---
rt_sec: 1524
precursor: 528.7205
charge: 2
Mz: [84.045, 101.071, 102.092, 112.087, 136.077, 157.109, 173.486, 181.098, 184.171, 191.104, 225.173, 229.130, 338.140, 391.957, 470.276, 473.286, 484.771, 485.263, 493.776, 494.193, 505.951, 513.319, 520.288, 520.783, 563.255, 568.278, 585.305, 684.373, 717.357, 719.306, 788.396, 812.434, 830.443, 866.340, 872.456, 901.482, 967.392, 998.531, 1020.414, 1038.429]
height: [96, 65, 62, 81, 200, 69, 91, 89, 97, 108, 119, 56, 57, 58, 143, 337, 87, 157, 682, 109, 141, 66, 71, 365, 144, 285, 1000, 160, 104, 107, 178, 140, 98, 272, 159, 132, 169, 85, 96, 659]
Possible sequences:
1) YQDSPQM[Oxidation]TA (confident, 99%)
Modifications: oxidation on M7 | Molecular formula: C43H65N11O18S | Precursor mass error: +3.3 ppm | Matched intensity: 18% | Cleavages seen: 4 of 8 | Protein match: Homeobox protein PKNOX2 (PKNOX2, Q96KN3) | Taxon: Homo sapiens | Precursor neutral mass: 1055.426 Da
Peak assignments: imm(Q-NH3) at 84.045; imm(Q) at 101.071; imm(Y) at 136.077; y2+ at 191.104; y3+ at 338.140; b4+ at 494.193; y5+ at 563.255; b6+ at 719.306; b7+ at 866.340; b8+ at 967.392
Likely interfering peptide: RLAEDVQRA [z=2] - b4+ at 470.276; y4+ at 473.286; b5+ at 585.305; b6+ at 684.373; y6+ at 717.357; y7+ at 788.396; b7+ at 812.434; y8+ at 901.482

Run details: Taxon: Homo sapiens. Sample details: run type: fraction series; strain: SK-N-MC expressing HLA-A*02:01; material: cells; health: Ewing sarcoma; treatment: untreated; extract: HLA class I peptides (bb7.2 immunoprecipitation); fraction: 10. Digestion: none; peptides measured without protease treatment. Instrument = Orbitrap Fusion.